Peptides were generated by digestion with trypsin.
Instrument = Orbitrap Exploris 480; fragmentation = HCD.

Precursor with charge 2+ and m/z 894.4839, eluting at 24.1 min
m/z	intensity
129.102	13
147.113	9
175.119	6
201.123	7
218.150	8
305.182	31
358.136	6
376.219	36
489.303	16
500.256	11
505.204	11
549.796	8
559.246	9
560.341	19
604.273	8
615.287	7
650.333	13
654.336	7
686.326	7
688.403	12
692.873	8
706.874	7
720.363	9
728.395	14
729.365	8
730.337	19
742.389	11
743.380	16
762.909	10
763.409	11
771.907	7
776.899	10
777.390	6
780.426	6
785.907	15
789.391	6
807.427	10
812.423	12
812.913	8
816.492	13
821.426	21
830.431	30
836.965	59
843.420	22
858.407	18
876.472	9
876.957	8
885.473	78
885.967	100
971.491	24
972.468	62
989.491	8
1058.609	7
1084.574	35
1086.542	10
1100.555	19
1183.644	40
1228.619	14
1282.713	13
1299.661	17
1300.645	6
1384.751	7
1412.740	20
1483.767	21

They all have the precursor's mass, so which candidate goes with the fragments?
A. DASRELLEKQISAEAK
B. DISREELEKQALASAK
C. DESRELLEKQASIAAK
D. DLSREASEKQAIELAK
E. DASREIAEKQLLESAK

Best fit: B
Match counts for b and y ions: 6 for A, 24 for B, 17 for C, 7 for D and 10 for E.

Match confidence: almost certain, 99%
Peak identities:
| m/z | ion |
|---|---|
| 885.967 | precursor-17^2 |
| 885.473 | precursor-18^2 |
| 972.468 | b8 |
| 836.965 | y15^2 |
| 376.219 | y4 |
| 305.182 | y3 |
| 843.420 | b7 |
| 821.426 | b15^2 |
| 1483.767 | b13 |
| 1412.740 | b12 |
| 1100.555 | b9 |
| 730.337 | b6 |
| 560.341 | y6 |
| 1299.661 | b11 |
| 489.303 | y5 |
| 785.907 | b14^2 |
| 1228.619 | b10 |
| 728.395 | y13-17^2 |
| 129.102 | y1-18 |
| 816.492 | y8 |
| 650.333 | b11^2 |
| 812.423 | b15-18^2 |
| 688.403 | y7 |
| 742.389 | b13^2 |
| 776.899 | b14-18^2 |
| 147.113 | y1 |
| 218.150 | y2 |
| 812.913 | b15-17^2 |
| 706.874 | b12^2 |
| 201.123 | a2 |
| 1058.609 | y10 |
| 771.907 | y14-17^2 |
| 1384.751 | a12 |
| 777.390 | b14-17^2 |
| 780.426 | y14^2 |
Probably mixed in: FDGNAVVIIDKDNNPR, charge 2, m/z 893.96; its peaks: y1 175.119, y4 500.256, b5 505.204, b6 604.273, y5 615.287, y6 743.380, y7 858.407, y8 971.491, y9 1084.574, y10 1183.644, y11 1282.713